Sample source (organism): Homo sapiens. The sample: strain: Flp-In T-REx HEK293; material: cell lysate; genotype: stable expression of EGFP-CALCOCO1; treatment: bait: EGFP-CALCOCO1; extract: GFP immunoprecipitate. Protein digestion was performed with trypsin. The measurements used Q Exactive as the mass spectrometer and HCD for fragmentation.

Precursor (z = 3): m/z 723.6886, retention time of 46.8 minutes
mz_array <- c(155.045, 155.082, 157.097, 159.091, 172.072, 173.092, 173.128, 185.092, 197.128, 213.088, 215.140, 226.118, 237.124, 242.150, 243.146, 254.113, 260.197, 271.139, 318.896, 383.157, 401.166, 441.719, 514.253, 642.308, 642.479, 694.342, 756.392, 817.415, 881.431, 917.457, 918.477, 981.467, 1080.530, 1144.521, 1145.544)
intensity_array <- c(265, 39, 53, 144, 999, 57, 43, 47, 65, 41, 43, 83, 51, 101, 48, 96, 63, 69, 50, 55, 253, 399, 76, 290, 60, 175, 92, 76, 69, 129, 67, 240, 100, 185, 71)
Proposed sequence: GNVPSSELQIYTWM(+15.99)DATLK (very likely)
Elemental formula: C96H149N23O32S | Mass error: -0.9 ppm | Share of listed intensity explained: 73% | Cleavages seen: 6 of 18 | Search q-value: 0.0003 | Observed mass: 2168.044 Da
Identified fragments:
155.045  b2-NH3
155.082  int AT-H2O
157.097  int PS-CO
159.091  immonium W
172.072  b2
173.092  int AT
185.092  int PS
197.128  int VP
215.140  int TL
242.150  int LQ
243.146  a3
254.113  b3-NH3
260.197  y2
271.139  b3
401.166  int PSSE
514.253  int PSSEL
642.308  int PSSELQ
694.342  y6
981.467  y8
1080.530  y9-CH4SO
1144.521  y9